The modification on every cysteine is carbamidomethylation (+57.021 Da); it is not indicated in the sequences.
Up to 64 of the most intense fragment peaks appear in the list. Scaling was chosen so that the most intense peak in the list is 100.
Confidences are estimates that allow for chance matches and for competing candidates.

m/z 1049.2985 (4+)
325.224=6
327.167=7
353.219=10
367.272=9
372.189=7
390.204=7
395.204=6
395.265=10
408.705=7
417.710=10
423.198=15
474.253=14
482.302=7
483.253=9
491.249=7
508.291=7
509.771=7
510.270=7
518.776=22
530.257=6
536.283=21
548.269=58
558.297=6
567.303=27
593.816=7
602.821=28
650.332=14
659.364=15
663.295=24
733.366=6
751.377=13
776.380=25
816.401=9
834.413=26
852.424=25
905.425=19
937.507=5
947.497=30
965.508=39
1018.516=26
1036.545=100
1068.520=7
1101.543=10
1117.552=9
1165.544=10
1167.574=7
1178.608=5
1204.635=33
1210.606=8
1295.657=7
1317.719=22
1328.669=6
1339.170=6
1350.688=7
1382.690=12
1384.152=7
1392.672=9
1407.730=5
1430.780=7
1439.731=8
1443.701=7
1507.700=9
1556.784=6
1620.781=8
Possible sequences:
* AVDHINTTIAPALISSGLSVVEQEKLDNLM(+15.99)LELDGTENK [0.99]
Chemical formula: C180H301N47O65S | Calculated monoisotopic mass: 4193.1413 Da | Backbone bonds with an ion: 26 of 38 | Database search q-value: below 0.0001 | Protein: phosphopyruvate hydratase (ENO2, A0ABI7YLD6) | Residues: 98-136 | Taxon: Felis catus | Observed mass: 4193.165 Da | Order not shown by the fragments: A1-H4, G17-L18, S19-V20, V21-K25, N28-L29, E37-K39
Explained peaks: 353.219: internal-IAPA | 372.189: y3-H2O | 390.204: y3 | 395.204: a4 | 395.265: internal-PALI | 417.710: b8-H2O(2+) | 423.198: b4 | 474.253: b9-H2O(2+) | 482.302: internal-PALIS | 483.253: b9(2+) | 491.249: y4 | 508.291: a5 | 509.771: b10-H2O(2+) | 510.270: b10-H2O(2+)+i | 518.776: b10(2+) | 530.257: y5-H2O | 536.283: b5 | 548.269: y5 | 558.297: b11-H2O(2+) | 567.303: b11(2+) | 593.816: b12-H2O(2+) | 602.821: b12(2+) | 650.332: b6 | 659.364: b13(2+) | 663.295: y6 | 733.366: b7-H2O | 751.377: b7 | 776.380: y7 | 834.413: b8-H2O | 852.424: b8 | 905.425: y8 | 937.507: a9 | 947.497: b9-H2O | 965.508: b9 | 1018.516: y9 | 1036.545: b10 | 1101.543: y10-CH4SO | 1117.552: y19(2+) | 1165.544: y10 | 1178.608: y21-CH4SO(2+) | 1204.635: b12 | 1210.606: y21(2+) | 1295.657: y23(2+) | 1317.719: b13 | 1328.669: y12-CH4SO | 1339.170: y24(2+) | 1350.688: y25-CH4SO(2+) | 1382.690: y25(2+) | 1392.672: y12 | 1443.701: y13-CH4SO | 1507.700: y13 | 1556.784: y14-CH4SO | 1620.781: y14

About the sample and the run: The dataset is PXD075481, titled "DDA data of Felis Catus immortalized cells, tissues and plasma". Source species: Felis catus. Experimental condition: material: brain tissue; health: healthy. Digested with trypsin. Instrument: Q Exactive HF; fragmentation: HCD.